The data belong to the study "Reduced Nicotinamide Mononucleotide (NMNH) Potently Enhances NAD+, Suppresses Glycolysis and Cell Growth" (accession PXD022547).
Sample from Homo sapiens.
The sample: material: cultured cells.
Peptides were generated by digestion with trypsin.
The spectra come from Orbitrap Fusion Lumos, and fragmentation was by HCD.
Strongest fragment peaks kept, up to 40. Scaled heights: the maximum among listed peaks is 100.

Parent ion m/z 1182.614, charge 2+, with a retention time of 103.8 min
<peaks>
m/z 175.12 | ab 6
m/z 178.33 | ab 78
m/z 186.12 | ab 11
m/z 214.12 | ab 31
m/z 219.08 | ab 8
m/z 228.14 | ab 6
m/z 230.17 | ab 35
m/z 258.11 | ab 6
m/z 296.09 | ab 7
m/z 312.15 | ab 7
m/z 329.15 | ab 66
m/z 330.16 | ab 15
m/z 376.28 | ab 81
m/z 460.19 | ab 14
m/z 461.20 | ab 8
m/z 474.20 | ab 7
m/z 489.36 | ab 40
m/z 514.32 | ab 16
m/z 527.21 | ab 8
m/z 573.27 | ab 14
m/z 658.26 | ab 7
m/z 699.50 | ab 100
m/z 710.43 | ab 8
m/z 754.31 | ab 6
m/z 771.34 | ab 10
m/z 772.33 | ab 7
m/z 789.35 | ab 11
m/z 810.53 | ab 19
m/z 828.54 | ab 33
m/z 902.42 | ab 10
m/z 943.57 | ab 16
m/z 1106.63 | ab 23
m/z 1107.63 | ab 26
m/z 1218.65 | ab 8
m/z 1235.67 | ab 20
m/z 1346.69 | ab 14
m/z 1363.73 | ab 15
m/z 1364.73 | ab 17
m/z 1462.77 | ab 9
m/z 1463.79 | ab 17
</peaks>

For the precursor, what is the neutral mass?
2363.213 Da [(m/z − 1.00728) × 2].

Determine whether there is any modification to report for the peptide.
Yes, a TMT 6/10/11-plex tag on K18.

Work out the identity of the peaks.
376.28 is y1 +K(tmt) | 489.36 is y2 +L | 699.50 is y4 +PI | 828.54 is y5 +E | 943.57 is y6 +D | 1106.63 is y7 +Y | 1235.67 is y8 +E | 1363.73 is y9 +Q | 214.12 is b2 +NV | 329.15 is b3 +D | 460.19 is b4 +M | 573.27 is b5 +L | 789.35 is b7 +SE | 902.42 is b8 +L | 810.53 is y5-H2O | 1218.65 is y8-NH3 | 1346.69 is y9-NH3 | 771.34 is b7-H2O | 186.12 is a2 | 228.14 is int. VQ | 258.11 is int. QE | 312.15 is int. LSE-H2O | 330.16 is int. LSE | 230.17 is cleaved tag | 1107.63 is y7 13C | 1364.73 is y9 13C

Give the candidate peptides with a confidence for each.
NVDMLSELVQEYDEPILK(tmt) (confidence 99%)